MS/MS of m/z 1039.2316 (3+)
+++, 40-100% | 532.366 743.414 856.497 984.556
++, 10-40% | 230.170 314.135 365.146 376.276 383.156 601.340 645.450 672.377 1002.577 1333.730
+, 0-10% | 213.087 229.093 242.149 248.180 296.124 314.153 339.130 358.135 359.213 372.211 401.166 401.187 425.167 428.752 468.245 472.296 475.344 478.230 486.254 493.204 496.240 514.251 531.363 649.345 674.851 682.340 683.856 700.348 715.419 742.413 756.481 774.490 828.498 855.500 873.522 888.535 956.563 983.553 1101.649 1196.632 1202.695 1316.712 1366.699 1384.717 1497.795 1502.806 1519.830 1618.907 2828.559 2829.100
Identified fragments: 376.276 [y1], 475.344 [y2], 532.366 [y3], 645.450 [y4], 774.490 [y5], 888.535 [y6], 1002.577 [y7], 1101.649 [y8], 1202.695 [y9], 1333.730 [y10], 1519.830 [y12], 1618.907 [y13], 359.213 [b1], 472.296 [b2], 601.340 [b3], 672.377 [b4], 743.414 [b5], 856.497 [b6], 984.556 [b7], 1196.632 [b9], 1384.717 [b11], 1497.795 [b12], 756.481 [y5-H2O], 1316.712 [y10-NH3], 1502.806 [y12-NH3], 1366.699 [b11-H2O], 715.419 [a5], 828.498 [a6], 956.563 [a7], 213.087 [int PD], 229.093 [int NN], 242.149 [int IQ], 296.124 [int PDT-H2O], 314.135 [int PDT], 358.135 [int NNE], 401.166 [int PDTS], 514.251 [int PDTSL], 230.170 [intact tag]
Assignment: [TMT6plex]-ELEAAIQPDTSLVSVMTVNNEIGVK[TMT6plex] (confidence 99%)
PTMs: a TMT 6/10/11-plex tag on the N-terminus and a TMT 6/10/11-plex tag on K25 | Explained intensity: 82% | Protein match: Cysteine desulfurase (NFS1, Q9Y697) | Protein's organism: Homo sapiens | Precursor neutral mass: 3114.673 Da | Order taken from the database: P8-D9, T10-S11, S14-V15

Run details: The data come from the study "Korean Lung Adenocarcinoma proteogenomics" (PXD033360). Derived from Homo sapiens. Sample details: material: lung tissue; clinical group: never-smoker lung adenocarcinoma without EGFR or ALK alteration; extract: tryptic peptides, high-pH reversed-phase fraction, global proteome; fraction: 13. Digestion of the proteins employed trypsin. The fragmentation method was HCD, and the measurements were made on Q Exactive.